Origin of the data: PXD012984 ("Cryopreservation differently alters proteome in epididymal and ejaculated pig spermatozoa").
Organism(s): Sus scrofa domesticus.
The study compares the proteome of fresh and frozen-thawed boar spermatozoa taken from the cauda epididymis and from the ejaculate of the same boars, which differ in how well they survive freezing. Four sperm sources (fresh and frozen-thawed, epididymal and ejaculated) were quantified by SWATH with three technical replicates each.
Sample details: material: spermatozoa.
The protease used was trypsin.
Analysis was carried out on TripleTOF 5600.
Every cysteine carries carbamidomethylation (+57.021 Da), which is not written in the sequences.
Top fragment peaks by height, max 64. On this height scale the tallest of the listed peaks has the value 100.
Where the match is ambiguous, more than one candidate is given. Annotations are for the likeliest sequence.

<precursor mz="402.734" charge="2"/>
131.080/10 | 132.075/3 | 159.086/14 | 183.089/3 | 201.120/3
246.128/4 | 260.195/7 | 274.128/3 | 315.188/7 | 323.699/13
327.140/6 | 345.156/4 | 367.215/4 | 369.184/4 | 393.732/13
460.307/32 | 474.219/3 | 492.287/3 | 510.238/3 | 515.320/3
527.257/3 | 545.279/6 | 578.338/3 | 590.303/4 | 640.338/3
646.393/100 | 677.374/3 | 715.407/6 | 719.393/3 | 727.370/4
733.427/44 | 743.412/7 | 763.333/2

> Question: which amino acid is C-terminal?
That is lysine (K).

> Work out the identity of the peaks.
260.195 y2, 460.307 y4, 646.393 y5, 323.699 y5(2+), 733.427 y6, 367.215 y6(2+), 345.156 b3, 545.279 b5, 315.188 y5-NH3(2+), 715.407 y6-H2O, 327.140 b3-H2O, 527.257 b5-H2O, 640.338 b6-H2O, 131.080 a2, 393.732 parent-H2O(2+)

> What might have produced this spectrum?
ASWSLLK (confidence 85%)

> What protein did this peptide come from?
Izumo protein immunoglobulin domain-containing protein (A0A8D1P032), residues 87 to 93; it is shared, with other genes numbering 5.

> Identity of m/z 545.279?
At m/z 545.279: b5, corresponding to the first 5 residues (ASWSL), charge 1+.